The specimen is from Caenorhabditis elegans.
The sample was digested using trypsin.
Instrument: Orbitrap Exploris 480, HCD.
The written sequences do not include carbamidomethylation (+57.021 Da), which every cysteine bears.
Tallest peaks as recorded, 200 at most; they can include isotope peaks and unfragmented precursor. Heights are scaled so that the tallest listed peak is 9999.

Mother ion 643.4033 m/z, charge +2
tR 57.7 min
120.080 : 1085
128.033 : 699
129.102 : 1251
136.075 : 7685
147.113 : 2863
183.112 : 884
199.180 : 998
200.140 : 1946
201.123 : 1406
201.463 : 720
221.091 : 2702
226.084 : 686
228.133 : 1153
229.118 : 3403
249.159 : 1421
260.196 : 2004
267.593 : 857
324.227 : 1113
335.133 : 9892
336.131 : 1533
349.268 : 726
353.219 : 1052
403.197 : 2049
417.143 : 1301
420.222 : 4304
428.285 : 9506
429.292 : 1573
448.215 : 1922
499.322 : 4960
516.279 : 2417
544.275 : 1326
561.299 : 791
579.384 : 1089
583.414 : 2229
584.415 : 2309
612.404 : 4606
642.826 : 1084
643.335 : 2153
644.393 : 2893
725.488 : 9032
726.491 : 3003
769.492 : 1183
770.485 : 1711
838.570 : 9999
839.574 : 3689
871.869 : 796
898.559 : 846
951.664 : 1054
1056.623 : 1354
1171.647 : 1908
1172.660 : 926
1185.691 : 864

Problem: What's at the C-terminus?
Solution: K, lysine.

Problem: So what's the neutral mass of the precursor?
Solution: It comes to 1284.792 Da, via (m/z − 1.00728) × 2.

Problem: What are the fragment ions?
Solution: y1 +K = 147.113, y2 +L = 260.196, y4 +PA = 428.285, y5 +A = 499.322, y6 +L = 612.404, y7 +L = 725.488, y8 +L = 838.570, b2 +YG = 221.091, b3 +N = 335.133, b4 +I = 448.215, b5 +L = 561.299, y1-18 = 129.102, b5-17 = 544.275, a4 = 420.222, int(NI-28) = 200.140, int(NI) = 228.133, int(LAPA) = 353.219, imm Y = 136.075, y4 isotope = 429.292, y7 isotope = 726.491, y8 isotope = 839.574

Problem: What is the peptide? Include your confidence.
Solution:
1. YGNILLLAPALK | 0.90

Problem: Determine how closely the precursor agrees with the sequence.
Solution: The m/z should be 643.3976 in theory, so the error is +8.9 ppm.

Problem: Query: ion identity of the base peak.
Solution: m/z 838.570 corresponds to y8, i.e. the last 8 residues (LLLAPALK), charge 1+.

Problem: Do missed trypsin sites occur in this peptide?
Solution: No missed sites.